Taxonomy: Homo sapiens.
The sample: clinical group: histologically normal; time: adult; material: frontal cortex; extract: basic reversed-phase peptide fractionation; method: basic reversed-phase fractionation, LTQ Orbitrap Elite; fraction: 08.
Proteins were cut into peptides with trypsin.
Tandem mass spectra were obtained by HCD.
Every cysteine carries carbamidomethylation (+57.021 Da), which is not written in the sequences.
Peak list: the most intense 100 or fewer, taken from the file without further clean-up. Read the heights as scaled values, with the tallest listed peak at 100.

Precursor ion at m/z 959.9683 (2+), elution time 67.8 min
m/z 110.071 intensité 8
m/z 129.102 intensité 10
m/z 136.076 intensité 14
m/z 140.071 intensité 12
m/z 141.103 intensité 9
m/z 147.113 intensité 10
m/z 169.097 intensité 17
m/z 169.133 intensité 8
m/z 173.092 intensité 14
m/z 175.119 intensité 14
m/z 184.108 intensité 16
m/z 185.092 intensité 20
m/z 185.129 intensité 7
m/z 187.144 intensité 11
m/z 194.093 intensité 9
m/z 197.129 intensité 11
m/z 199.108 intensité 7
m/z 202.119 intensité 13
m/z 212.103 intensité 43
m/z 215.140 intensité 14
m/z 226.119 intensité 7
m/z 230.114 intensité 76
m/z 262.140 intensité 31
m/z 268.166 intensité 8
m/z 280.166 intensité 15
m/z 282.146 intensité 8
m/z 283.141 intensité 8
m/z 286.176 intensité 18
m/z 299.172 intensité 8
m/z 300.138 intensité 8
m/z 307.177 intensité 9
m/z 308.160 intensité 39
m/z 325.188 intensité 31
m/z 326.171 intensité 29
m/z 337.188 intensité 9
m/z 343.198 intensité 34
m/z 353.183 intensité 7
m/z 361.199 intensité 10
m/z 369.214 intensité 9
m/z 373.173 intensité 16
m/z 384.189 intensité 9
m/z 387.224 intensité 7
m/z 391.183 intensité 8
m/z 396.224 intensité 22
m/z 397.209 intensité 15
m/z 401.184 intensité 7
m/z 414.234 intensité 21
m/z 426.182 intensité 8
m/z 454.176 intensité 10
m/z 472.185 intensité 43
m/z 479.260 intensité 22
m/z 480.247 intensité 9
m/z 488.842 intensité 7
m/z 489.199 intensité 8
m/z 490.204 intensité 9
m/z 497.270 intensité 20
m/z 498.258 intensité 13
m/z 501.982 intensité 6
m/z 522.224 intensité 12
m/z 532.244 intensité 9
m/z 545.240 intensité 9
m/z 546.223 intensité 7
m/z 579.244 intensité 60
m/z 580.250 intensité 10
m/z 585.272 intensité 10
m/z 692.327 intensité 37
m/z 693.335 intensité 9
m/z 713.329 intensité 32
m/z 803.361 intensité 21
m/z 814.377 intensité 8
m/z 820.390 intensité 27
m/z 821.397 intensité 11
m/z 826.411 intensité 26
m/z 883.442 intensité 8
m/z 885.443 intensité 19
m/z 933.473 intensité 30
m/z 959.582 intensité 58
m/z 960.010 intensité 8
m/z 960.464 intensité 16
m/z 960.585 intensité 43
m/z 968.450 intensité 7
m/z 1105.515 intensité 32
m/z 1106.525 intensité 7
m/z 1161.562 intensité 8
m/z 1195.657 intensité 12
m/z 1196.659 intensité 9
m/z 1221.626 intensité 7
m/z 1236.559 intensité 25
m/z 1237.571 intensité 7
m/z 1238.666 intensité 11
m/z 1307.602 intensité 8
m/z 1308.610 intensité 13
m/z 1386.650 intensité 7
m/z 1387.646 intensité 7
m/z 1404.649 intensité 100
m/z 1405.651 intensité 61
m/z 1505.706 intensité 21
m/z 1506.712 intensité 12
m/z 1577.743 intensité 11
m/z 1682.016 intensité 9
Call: QTLATPAMGDIQIGMEDK
Reliability: 99%
Lower-ranked matches: -
Modifications: none
Precursor error: +2.3 ppm
Intensity explained: 63%
Bonds covered: 15 of 17
From protein: Regulating synaptic membrane exocytosis protein 1 (RIMS1, Q86UR5)
Position in protein: 1532-1549
Taxon: Homo sapiens
Measured neutral mass: 1917.922 Da
Residues whose order the peaks leave open: Q1-T2, G9-D10
Fragment assignments:
129.102 y1-H2O
141.103 int PA-CO
147.113 y1
169.097 int PA
173.092 int AT
185.129 int LA
187.144 int TL-CO
197.129 int TL-H2O
199.108 int TP
202.119 a2
212.103 b2-H2O
215.140 int TL
230.114 b2
262.140 y2
268.166 int TLA-H2O
286.176 int TLA
299.172 int QIG
300.138 int PAM
325.188 b3-H2O
326.171 b3-NH3
343.198 b3
373.173 y3-H2O
387.224 int TLAT
391.183 y3
396.224 b4-H2O
397.209 b4-NH3
401.184 int TPAM
414.234 b4
472.185 int PAMGD
497.270 b5-H2O
498.258 b5-NH3
522.224 y4
579.244 y5
580.250 y5 M+1
585.272 int PAMGDI
692.327 y6
693.335 y6 M+1
803.361 y7-NH3
820.390 y7
821.397 y7 M+1
933.473 y8
968.450 b10-H2O
1105.515 y10
1106.525 y10 M+1
1236.559 y11
1237.571 y11 M+1
1307.602 y12
1386.650 y13-H2O
1387.646 y13-H2O M+1
1404.649 y13
1405.651 y13 M+1
1505.706 y14
1506.712 y14 M+1